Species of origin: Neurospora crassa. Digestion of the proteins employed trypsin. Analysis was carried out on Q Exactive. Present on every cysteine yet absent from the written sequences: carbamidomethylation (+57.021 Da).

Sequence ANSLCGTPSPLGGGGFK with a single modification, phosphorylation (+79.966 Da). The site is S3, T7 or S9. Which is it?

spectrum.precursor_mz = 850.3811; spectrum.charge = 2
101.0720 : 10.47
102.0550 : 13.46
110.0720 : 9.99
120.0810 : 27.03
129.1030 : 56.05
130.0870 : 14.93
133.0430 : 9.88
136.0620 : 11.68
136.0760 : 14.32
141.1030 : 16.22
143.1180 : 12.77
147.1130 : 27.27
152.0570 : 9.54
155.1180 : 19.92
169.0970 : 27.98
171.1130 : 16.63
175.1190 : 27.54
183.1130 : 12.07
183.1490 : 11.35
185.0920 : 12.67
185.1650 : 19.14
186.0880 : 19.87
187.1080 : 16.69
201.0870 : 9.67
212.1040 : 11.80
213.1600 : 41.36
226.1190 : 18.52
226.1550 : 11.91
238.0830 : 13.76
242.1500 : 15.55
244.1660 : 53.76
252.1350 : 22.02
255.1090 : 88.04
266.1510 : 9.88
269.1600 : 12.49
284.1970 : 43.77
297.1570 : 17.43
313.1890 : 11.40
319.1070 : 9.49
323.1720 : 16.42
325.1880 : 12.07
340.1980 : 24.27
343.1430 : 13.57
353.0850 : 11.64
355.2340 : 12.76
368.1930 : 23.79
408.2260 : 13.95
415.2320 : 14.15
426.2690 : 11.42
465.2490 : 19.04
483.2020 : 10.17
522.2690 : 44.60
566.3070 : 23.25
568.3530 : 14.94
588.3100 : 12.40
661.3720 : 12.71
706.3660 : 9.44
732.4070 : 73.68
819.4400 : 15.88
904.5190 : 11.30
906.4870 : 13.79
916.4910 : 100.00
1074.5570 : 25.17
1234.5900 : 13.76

Putting the modification on S3 matches b3+ at 353.0850, y12+ at 1074.5570 and y13+ at 1234.5900; putting it on T7 does not. Ion(s) y9+ at 819.4400, y10+ at 916.4910 and y12+ at 1074.5570: match for S3, no match for S9. So it is S3: ANS[+79.9663]LCGTPSPLGGGGFK.

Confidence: 99%
Peak assignments: y10+ at 916.4910, b3-H3PO4+ at 255.1090, y8+ at 732.4070, y1-H2O+ at 129.1030, y6+ at 522.2690, y1+ at 147.1130, imm F at 120.0810, y12+ at 1074.5570, b4-H3PO4+ at 368.1930, b2+ at 186.0880, y5+ at 465.2490, y9+ at 819.4400, y1-NH3+ at 130.0870, y4+ at 408.2260, y13+ at 1234.5900, int PLGG at 325.1880, b3+ at 353.0850, imm C(cam) at 133.0430, int CGT at 319.1070